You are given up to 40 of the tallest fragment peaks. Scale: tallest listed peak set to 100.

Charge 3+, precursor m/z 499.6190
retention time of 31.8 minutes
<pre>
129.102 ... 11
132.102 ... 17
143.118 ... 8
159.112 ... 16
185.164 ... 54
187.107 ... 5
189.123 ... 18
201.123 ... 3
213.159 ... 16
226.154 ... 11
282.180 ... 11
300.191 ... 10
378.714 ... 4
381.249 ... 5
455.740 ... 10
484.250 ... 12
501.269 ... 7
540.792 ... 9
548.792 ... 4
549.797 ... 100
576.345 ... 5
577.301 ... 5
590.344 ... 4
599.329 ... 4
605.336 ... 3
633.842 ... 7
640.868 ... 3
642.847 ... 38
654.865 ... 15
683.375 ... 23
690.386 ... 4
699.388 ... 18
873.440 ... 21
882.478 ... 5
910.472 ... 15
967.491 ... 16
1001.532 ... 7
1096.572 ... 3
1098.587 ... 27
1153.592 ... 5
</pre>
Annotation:
132.102  y1+
189.123  y2+
873.440  y9+
1001.532  y10+
501.269  y10++
1098.587  y11+
549.797  y11++
599.329  y12++
642.847  y13++
699.388  y14++
213.159  b2+
300.191  b3+
590.344  b12++
654.865  b13++
683.375  b14++
540.792  y11-H2O++
633.842  y13-H2O++
690.386  y14-H2O++
282.180  b3-H2O+
381.249  b4-H2O+
185.164  a2+
159.112  internal SV-CO
187.107  internal SV
201.123  internal IS
226.154  internal PK
Proposed peptide: VISVPKGSRPSAEGL 99%
Mods: none | Molecular formula: C65H113N19O21 | Precursor mass error: -0.4 ppm | Intensity explained: 81% | Source protein: Semaphorin-3B (SEMA3B, Q13214) | Position in protein: 460-474 | Organism: Homo sapiens | Observed mass: 1495.835 Da | Residues whose order the peaks leave open: G7-A12

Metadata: Sampled organism(s): Homo sapiens. Precursors were fragmented using HCD.